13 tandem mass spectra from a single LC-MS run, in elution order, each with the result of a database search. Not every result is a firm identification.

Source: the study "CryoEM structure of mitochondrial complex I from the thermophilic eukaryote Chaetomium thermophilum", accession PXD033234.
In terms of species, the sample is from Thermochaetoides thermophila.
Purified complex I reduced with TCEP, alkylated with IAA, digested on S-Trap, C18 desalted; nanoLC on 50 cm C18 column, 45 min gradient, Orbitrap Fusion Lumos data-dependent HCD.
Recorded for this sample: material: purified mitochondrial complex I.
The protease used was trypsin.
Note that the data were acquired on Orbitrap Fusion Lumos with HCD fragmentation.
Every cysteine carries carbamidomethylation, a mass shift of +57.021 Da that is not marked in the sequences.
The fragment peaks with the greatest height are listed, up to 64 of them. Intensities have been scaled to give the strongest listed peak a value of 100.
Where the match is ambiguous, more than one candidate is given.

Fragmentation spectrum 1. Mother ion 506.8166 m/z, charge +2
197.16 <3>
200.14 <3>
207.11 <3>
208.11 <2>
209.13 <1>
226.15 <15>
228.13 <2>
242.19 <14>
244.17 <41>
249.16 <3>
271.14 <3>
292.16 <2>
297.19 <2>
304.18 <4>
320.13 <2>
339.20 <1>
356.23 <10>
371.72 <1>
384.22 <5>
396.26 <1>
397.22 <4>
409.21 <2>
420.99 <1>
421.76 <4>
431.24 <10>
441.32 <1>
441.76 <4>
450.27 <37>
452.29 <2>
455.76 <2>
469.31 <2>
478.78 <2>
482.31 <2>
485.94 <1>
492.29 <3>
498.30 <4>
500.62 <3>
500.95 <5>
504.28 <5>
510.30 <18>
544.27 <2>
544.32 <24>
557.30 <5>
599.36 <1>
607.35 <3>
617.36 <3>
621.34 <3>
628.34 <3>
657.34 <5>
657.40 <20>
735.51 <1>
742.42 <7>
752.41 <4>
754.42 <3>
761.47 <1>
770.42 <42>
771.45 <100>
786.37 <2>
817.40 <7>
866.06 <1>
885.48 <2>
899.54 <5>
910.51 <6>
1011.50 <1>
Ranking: {"IKNILNAAR": 0.99}
Precursor error: -0.3 ppm; Explained intensity: 53%; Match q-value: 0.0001; Order not fixed by the main ion series: N6-R9
Fragment assignments:
- 200.14: int NI-CO
- 226.15: b4-H2O++
- 228.13: int NI
- 242.19: b2
- 339.20: b3-NH3
- 356.23: b3
- 431.24: y4
- 441.32: a4
- 441.76: y8-NH3++
- 450.27: y8++
- 452.29: b4-NH3
- 469.31: b4
- 498.30: precursor-NH3++
- 544.32: y5
- 657.40: y6
- 754.42: y7-NH3
- 771.45: y7
- 899.54: y8
Probably co-isolated: GGGPKIPYPK [z=2] - y2 244.17, b5 397.22, y4 504.28, b6 510.30, b7 607.35, y5 617.36, b8 770.42

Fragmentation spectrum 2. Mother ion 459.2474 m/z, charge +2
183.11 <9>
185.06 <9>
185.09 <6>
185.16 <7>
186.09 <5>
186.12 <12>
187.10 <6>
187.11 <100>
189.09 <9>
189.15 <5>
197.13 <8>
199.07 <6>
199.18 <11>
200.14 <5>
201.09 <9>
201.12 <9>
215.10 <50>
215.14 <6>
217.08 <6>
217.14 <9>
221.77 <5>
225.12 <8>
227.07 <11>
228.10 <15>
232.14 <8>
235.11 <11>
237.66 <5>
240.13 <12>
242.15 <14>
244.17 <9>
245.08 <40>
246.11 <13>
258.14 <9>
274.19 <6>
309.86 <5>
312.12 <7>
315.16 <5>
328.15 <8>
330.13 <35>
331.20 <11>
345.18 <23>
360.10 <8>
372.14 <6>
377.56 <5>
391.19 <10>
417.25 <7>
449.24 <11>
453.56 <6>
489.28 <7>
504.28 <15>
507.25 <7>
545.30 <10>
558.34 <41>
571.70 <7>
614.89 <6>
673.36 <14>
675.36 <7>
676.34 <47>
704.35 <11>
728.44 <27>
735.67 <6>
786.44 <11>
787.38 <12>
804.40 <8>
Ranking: {"LQMQIER": 0.90}
Precursor error: +0.2 ppm; Explained intensity: 13%; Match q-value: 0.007; Order not fixed by the main ion series: I5-R7
Fragment assignments:
- 225.12: b2-NH3
- 242.15: b2
- 417.25: y3
- 545.30: y4
- 676.34: y5
- 787.38: y6-NH3
- 804.40: y6

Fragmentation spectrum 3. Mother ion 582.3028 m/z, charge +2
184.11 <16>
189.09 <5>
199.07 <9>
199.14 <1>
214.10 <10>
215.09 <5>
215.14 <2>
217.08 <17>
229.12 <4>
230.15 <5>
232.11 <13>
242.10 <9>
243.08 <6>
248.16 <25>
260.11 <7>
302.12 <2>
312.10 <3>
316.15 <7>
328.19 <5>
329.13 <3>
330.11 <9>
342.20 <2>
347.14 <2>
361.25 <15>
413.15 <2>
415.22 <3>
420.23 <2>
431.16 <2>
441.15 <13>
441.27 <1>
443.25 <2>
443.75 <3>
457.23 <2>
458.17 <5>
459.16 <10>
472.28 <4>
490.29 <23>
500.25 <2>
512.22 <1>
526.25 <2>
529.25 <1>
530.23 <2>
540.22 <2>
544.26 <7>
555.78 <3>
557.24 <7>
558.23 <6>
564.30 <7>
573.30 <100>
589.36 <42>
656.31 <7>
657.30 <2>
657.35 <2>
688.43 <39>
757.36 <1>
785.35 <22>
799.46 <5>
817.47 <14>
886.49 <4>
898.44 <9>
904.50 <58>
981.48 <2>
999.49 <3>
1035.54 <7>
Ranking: {"QMSEVVEITK": 0.99}
Precursor error: +0.6 ppm; Explained intensity: 86%; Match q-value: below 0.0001; Order not fixed by the main ion series: T9-K10
Fragment assignments:
- 189.09: int SE-CO
- 199.07: int SE-H2O
- 199.14: int VV
- 215.14: int IT
- 217.08: int SE
- 229.12: int EV
- 230.15: y2-H2O
- 232.11: a2
- 242.10: b2-H2O
- 243.08: b2-NH3
- 248.16: y2
- 260.11: b2
- 316.15: int SEV
- 328.19: int EVV
- 329.13: b3-H2O
- 330.11: b3-NH3
- 342.20: int VEI
- 347.14: b3
- 361.25: y3
- 415.22: int SEVV
- 441.27: int VVEI
- 443.25: int VEIT
- 443.75: y8-H2O++
- 457.23: int EVVE
- 458.17: b4-H2O
- 459.16: b4-NH3
- 472.28: y4-H2O
- 490.29: y4
- 557.24: b5-H2O
- 558.23: b5-NH3
- 573.30: precursor-H2O++
- 589.36: y5
- 656.31: b6-H2O
- 657.30: b6-NH3
- 688.43: y6
- 785.35: b7-H2O
- 799.46: y7-H2O
- 817.47: y7
- 886.49: y8-H2O
- 898.44: b8-H2O
- 904.50: y8
- 999.49: b9-H2O
- 1035.54: y9

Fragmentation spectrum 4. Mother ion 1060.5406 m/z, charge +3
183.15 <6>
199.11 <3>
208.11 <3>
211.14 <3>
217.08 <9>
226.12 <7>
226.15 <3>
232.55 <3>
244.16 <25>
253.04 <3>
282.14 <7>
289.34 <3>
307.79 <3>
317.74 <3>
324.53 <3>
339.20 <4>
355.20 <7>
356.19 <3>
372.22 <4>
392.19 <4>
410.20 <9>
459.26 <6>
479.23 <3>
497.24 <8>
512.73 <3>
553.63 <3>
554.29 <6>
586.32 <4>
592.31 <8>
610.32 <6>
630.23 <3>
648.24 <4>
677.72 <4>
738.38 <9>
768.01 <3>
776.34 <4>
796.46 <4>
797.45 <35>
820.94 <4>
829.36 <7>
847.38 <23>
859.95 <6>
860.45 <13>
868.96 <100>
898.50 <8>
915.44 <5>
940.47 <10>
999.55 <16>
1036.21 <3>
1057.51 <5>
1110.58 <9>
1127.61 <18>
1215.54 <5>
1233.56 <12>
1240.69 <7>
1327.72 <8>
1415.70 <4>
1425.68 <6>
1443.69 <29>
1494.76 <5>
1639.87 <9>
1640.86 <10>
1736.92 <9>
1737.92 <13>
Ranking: {"SEESNTKAPTSTPLPPSQSIQTTPQLSQPK": 0.99}
Precursor error: +0.2 ppm; Explained intensity: 82%; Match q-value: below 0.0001; Order not fixed by the main ion series: S1-E2, E3-T6, P9-T12, P13-L14, P16-Q18, P24-L26, P29-K30
Fragment assignments:
- 183.15: int PL-CO
- 199.11: int PT
- 211.14: int PL
- 217.08: b2
- 226.12: int PQ
- 226.15: y2-H2O
- 244.16: y2
- 282.14: int PPS
- 339.20: int PQL
- 355.20: y3-NH3
- 372.22: y3
- 410.20: int PPSQ
- 459.26: y4
- 497.24: int PPSQS
- 554.29: int PQLSQ
- 610.32: int PPSQSI
- 630.23: b6-H2O
- 648.24: b6
- 776.34: b7
- 797.45: y7
- 829.36: b8-H2O
- 847.38: b8
- 859.95: y16-H2O++
- 860.45: y16-NH3++
- 868.96: y16++
- 898.50: y8
- 999.55: y9
- 1110.58: y10-NH3
- 1127.61: y10
- 1215.54: b12-H2O
- 1233.56: b12
- 1240.69: y11
- 1327.72: y12
- 1415.70: a14
- 1425.68: b14-H2O
- 1443.69: b14
- 1639.87: y15
- 1640.86: y15 isotope
- 1736.92: y16
- 1737.92: y16 isotope

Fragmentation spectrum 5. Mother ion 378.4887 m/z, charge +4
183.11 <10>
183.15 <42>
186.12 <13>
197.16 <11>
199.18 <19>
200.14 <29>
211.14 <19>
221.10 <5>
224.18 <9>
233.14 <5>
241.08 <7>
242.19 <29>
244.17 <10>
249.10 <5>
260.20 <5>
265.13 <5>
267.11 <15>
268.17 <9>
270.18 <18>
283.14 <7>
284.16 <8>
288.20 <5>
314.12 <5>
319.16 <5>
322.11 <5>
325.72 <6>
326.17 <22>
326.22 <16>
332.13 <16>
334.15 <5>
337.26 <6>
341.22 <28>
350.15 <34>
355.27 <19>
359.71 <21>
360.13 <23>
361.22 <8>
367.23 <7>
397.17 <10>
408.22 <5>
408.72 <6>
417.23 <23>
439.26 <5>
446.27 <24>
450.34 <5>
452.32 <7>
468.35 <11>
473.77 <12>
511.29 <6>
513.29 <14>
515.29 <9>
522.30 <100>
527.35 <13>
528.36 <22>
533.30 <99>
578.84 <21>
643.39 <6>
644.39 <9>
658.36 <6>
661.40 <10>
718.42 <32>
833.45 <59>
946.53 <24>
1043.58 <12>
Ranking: {"ILKLPLDGKSGTLR": 0.98}
Precursor error: +0.9 ppm; Explained intensity: 64%; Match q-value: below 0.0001; Order not fixed by the main ion series: I1-K3, G11-T12, L13-R14
Fragment assignments:
- 183.15: int LP-CO
- 186.12: y3-H2O++
- 199.18: a2
- 211.14: int LP
- 242.19: int LK
- 288.20: y2
- 326.17: int PLD
- 337.26: b3-H2O
- 355.27: b3
- 359.71: y7++
- 408.22: y8-H2O++
- 417.23: y8++
- 439.26: int LPLD
- 446.27: y4
- 450.34: b4-H2O
- 452.32: int LKLP
- 468.35: b4
- 473.77: y9++
- 511.29: int PLDGK
- 513.29: y10-H2O++
- 515.29: y5-H2O
- 522.30: y10++
- 533.30: y5
- 578.84: y11++
- 643.39: y6-H2O
- 661.40: y6
- 718.42: y7
- 833.45: y8
- 946.53: y9
- 1043.58: y10

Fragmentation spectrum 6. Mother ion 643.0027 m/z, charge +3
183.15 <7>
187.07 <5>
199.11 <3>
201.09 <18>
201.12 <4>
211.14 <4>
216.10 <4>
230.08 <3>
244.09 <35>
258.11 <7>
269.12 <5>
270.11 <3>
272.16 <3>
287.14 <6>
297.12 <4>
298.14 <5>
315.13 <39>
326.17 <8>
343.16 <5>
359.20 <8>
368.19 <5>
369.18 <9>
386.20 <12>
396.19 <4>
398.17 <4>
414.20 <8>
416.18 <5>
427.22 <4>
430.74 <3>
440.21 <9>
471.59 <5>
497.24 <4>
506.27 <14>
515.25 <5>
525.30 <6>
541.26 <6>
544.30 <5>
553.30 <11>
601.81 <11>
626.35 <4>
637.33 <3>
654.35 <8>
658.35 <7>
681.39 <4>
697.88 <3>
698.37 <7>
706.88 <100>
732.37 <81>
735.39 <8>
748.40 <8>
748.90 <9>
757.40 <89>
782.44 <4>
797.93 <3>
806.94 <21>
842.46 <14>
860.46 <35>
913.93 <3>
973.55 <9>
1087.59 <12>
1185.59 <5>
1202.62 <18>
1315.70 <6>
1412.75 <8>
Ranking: {"GGEAVTPIDNIKPEFPSR": 0.99}
Precursor error: +0.8 ppm; Explained intensity: 90%; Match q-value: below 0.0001; Order not fixed by the main ion series: G1-E3, P13-E14, P16-R18
Fragment assignments:
- 183.15: int PI-CO
- 187.07: int GE
- 199.11: int TP
- 201.09: int EA
- 201.12: int VT
- 211.14: int PI
- 216.10: a3
- 230.08: int DN
- 244.09: b3
- 258.11: int GEA
- 272.16: int AVT
- 287.14: a4
- 297.12: b4-H2O
- 315.13: b4
- 326.17: int PID
- 343.16: int IDN
- 359.20: y3
- 386.20: a5
- 396.19: b5-H2O
- 414.20: b5
- 427.22: int TPID
- 430.74: y7++
- 440.21: int PIDN
- 497.24: b6-H2O
- 506.27: y4
- 515.25: b6
- 544.30: y9++
- 553.30: int PIDNI
- 601.81: y10++
- 637.33: precursor-NH3+++
- 658.35: y11++
- 681.39: int PIDNIK
- 697.88: y12-H2O++
- 698.37: y12-NH3++
- 706.88: y12++
- 732.37: y6
- 748.40: y13-H2O++
- 748.90: y13-NH3++
- 757.40: y13++
- 797.93: y14-H2O++
- 806.94: y14++
- 842.46: y15++
- 860.46: y7
- 973.55: y8
- 1087.59: y9
- 1185.59: y10-NH3
- 1202.62: y10
- 1315.70: y11
- 1412.75: y12

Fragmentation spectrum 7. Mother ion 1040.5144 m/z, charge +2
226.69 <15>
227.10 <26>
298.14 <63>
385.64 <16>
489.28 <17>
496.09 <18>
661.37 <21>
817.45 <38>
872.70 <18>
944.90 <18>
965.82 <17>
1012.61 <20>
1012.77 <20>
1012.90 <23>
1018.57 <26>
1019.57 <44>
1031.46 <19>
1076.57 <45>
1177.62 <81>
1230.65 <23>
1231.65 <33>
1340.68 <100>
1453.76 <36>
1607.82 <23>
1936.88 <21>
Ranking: {"EAEPEALYTSTAGVSNATLR": 0.90}
Precursor error: +1.1 ppm; Explained intensity: 52%; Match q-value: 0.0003; Order not fixed by the main ion series: E1-A6, S10-A12, G13-V14, S15-R20
Fragment assignments:
- 227.10: int EP
- 298.14: int AEP
- 661.37: y6
- 817.45: y8
- 1076.57: y11
- 1177.62: y12
- 1340.68: y13
- 1453.76: y14

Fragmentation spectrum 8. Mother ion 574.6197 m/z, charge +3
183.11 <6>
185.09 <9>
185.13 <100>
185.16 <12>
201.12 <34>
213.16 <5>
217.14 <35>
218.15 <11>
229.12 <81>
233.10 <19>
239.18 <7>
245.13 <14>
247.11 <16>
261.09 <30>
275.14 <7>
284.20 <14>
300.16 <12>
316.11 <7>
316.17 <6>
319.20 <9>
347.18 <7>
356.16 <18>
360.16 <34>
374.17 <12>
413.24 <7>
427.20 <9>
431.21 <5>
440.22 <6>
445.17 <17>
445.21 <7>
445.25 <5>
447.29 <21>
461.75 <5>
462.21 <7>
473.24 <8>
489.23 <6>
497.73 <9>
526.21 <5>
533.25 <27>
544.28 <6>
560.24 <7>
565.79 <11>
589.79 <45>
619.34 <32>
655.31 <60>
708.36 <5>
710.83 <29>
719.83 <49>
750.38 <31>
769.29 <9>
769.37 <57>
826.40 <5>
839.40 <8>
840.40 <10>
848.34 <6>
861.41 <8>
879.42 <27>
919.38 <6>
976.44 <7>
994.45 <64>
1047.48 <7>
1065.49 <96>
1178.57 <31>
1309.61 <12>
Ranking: {"ALVEMLADEMGDKTAK": 0.99}
Precursor error: -0.2 ppm; Explained intensity: 86%; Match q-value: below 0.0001; Order not fixed by the main ion series: A1-L2, G11-D12, A15-K16
Fragment assignments:
- 185.13: b2
- 185.16: int LV-CO
- 201.12: y2-NH3
- 213.16: int LV
- 217.14: int ML-CO
- 218.15: y2
- 229.12: int VE
- 233.10: int EM-CO
- 245.13: int ML
- 261.09: int EM
- 284.20: b3
- 300.16: int LAD
- 316.11: int ADE
- 316.17: int MLA
- 319.20: y3
- 356.16: int EML-H2O
- 360.16: int VEM
- 374.17: int EML
- 413.24: b4
- 431.21: y8-H2O++
- 440.22: y8++
- 445.21: int EMLA
- 447.29: y4
- 473.24: int LVEM
- 497.73: y9++
- 533.25: y10++
- 544.28: b5
- 589.79: y11++
- 619.34: y6
- 655.31: y12++
- 710.83: y13-H2O++
- 719.83: y13++
- 750.38: y7
- 769.37: y14++
- 861.41: y8-H2O
- 879.42: y8
- 976.44: y9-H2O
- 994.45: y9
- 1047.48: y10-H2O
- 1065.49: y10
- 1178.57: y11
- 1309.61: y12
Probably co-isolated: HICDDQLMDFDALK [z=3] - b4 526.21, y6 708.36, b6 769.29, y7 839.40

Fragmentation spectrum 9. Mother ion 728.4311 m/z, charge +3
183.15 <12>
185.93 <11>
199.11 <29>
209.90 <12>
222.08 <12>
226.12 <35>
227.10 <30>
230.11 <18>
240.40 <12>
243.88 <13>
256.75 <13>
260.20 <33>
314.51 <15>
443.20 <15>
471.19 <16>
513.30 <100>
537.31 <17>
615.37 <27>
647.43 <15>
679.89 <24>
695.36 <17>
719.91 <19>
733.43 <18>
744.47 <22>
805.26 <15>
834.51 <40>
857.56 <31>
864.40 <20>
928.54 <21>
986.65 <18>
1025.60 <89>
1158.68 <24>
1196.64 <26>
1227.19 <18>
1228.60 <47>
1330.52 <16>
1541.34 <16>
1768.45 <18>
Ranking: {"TSKPLPPIPQVPPVVGSTALGK": 0.60, "something else": 0.40}
Fragment assignments:
- 199.11: b4-NH3++
- 513.30: y11++
- 834.51: b8
- 928.54: y10
- 1025.60: y11
- 1158.68: b11

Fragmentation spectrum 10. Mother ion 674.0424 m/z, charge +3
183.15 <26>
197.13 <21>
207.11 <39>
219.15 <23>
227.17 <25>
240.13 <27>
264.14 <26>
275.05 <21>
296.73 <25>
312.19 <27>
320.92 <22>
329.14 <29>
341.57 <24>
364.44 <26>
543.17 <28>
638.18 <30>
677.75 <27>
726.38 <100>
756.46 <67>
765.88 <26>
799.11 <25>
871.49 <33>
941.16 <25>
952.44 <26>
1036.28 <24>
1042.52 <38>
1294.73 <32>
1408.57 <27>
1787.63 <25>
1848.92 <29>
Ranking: {"TPIVWEPINVDPVLKDGK": 0.60, "something else": 0.40}
Fragment assignments:
- 312.19: b3
- 329.14: int NVD
- 726.38: b6
- 756.46: y7
- 871.49: y8
- 1294.73: y12

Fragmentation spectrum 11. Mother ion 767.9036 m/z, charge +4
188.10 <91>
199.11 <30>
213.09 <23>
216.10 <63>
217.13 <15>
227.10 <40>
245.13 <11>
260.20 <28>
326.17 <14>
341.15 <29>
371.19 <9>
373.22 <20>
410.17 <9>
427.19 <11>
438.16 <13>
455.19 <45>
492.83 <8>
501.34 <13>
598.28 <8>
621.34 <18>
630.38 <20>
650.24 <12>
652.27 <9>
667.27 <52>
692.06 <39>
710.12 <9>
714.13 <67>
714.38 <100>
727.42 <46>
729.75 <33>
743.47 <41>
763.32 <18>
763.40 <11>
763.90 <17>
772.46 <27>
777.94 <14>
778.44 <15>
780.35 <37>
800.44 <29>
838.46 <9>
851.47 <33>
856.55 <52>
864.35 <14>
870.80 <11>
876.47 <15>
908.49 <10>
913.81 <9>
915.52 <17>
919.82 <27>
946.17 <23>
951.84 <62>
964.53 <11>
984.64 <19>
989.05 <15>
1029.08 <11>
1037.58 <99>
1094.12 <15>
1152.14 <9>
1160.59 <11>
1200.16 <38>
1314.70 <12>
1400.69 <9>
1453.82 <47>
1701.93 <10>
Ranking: {"NTPENNPDIPFKFTPENEKIIEQILK": 0.99}
Precursor error: -0.4 ppm; Explained intensity: 83%; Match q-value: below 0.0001; Order not fixed by the main ion series: N1-T2, P3-E4, P7-D8, P15-E18, Q23-I24, L25-K26
Fragment assignments:
- 188.10: a2
- 199.11: int TP
- 213.09: int PD
- 216.10: b2
- 217.13: int PF-CO
- 227.10: int PE
- 245.13: int PF
- 260.20: y2
- 326.17: int PDI
- 341.15: int PEN
- 371.19: int IEQ
- 373.22: int PFK
- 455.19: int PENN
- 492.83: y8++
- 501.34: y4
- 598.28: int PENEK
- 621.34: int PFKFT
- 630.38: y5
- 652.27: b6-H2O
- 667.27: int PENNPD
- 692.06: y17+++
- 714.13: y24++++
- 714.38: y24++++ isotope
- 727.42: y12++
- 729.75: y18+++
- 743.47: y6
- 763.40: precursor-H2O++++
- 777.94: y13++
- 778.44: y13++ isotope
- 800.44: y20+++
- 838.46: y21+++
- 851.47: y14++
- 856.55: y7
- 864.35: b8-H2O
- 876.47: y22+++
- 915.52: y15++
- 951.84: y24+++
- 984.64: y8
- 989.05: y16++
- 1029.08: y17-NH3++
- 1037.58: y17++
- 1094.12: y18++
- 1200.16: y20++
- 1453.82: y12
- 1701.93: y14

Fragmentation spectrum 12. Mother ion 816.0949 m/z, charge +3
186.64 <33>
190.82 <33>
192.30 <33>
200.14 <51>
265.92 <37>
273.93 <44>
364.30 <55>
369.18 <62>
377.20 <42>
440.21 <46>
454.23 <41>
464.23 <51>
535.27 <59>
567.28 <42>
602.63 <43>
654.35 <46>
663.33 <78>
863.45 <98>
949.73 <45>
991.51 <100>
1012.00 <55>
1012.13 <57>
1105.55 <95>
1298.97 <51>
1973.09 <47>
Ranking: {"EGTVALTSEILNLNQSIQASTEK": 0.90}
Precursor error: +1.2 ppm; Explained intensity: 50%; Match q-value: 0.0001; Order not fixed by the main ion series: E1-L13, S16-I17, T21-K23
Fragment assignments:
- 369.18: b4-H2O
- 377.20: y3
- 440.21: b5-H2O
- 464.23: y4
- 535.27: y5
- 654.35: b7-H2O
- 663.33: y6
- 863.45: y8
- 991.51: y9
- 1105.55: y10

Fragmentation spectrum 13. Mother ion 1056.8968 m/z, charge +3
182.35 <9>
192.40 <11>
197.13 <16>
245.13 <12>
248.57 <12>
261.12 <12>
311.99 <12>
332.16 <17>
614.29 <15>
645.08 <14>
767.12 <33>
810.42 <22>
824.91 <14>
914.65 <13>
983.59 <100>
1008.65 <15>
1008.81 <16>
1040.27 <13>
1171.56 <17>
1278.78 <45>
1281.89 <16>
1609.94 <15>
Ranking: {"TPWTGAPVPYTPYQPFSPVVPITPTVVTR": 0.60, "something else": 0.40}
Fragment assignments:
- 197.13: int PV
- 245.13: int PF
- 261.12: int PY
- 332.16: int PFS
- 614.29: b6
- 810.42: b8
- 983.59: y9
- 1171.56: b11
- 1278.78: y12
- 1609.94: y15